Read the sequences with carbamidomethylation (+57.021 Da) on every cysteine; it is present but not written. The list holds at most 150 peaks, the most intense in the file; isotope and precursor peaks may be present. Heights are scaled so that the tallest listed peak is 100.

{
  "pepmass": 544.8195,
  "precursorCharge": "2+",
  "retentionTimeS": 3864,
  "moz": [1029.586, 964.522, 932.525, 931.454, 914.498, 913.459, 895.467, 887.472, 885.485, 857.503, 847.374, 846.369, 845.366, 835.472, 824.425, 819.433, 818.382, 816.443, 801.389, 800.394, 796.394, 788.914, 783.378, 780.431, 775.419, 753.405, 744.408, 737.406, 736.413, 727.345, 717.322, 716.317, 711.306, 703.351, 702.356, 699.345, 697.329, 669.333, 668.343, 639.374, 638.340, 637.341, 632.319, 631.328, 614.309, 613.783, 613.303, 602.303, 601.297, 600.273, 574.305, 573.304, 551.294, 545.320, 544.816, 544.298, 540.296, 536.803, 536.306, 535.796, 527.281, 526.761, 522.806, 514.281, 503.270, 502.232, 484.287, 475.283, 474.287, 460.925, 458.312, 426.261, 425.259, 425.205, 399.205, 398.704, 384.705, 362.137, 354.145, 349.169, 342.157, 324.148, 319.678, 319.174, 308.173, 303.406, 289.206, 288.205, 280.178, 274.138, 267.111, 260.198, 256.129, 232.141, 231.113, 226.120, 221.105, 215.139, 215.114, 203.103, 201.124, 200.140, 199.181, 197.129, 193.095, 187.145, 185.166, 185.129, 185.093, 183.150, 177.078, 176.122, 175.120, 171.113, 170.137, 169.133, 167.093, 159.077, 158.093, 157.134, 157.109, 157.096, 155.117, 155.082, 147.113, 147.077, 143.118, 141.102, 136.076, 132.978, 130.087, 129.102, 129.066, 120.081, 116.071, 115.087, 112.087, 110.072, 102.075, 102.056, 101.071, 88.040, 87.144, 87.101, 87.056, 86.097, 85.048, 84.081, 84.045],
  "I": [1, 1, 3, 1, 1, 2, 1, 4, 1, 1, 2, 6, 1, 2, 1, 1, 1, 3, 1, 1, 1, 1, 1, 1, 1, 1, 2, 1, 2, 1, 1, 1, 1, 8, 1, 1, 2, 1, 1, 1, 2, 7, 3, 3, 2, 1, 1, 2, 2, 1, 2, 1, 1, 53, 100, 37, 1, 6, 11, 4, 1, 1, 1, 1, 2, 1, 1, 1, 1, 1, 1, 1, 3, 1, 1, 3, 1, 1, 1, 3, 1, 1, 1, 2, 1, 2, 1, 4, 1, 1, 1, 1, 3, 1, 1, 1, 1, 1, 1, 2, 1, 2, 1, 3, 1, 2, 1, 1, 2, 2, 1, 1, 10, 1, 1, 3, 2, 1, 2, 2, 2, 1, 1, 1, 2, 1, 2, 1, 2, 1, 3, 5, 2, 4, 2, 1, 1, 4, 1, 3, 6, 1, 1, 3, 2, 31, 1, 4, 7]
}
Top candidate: RLMTEILGR 0.99
Cleavages seen: 6 of 8 | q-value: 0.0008 | Taxon: Homo sapiens
Peak assignments:
84.045	E-H2O immonium
85.048	E-H2O immonium+i
86.097	L/I immonium
87.101	L/I immonium+i
102.056	E immonium
112.087	R-NH3 immonium
157.109	y1-H2O
158.093	y1-NH3
175.120	y1
176.122	y1+i
215.114	y2-NH3
232.141	y2
362.137	int(MTE)
458.312	y4
536.306	p-NH3²⁺
536.803	p-NH3²⁺+i
544.816	p²⁺
545.320	p²⁺+i
613.303	b5-H2O
614.309	b5-NH3
631.328	b5
744.408	b6
819.433	y7
857.503	b7
914.498	b8
932.525	y8

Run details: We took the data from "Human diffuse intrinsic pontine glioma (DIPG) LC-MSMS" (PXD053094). The sample under study is from Homo sapiens. Sample conditions: material: anti-Flag immunoprecipitate from whole-cell lysate; extract: Flag affinity pull-down, SDS-PAGE gel bands. Proteins were proteolysed with trypsin. Fragment spectra were generated by HCD and measured on Q Exactive HF.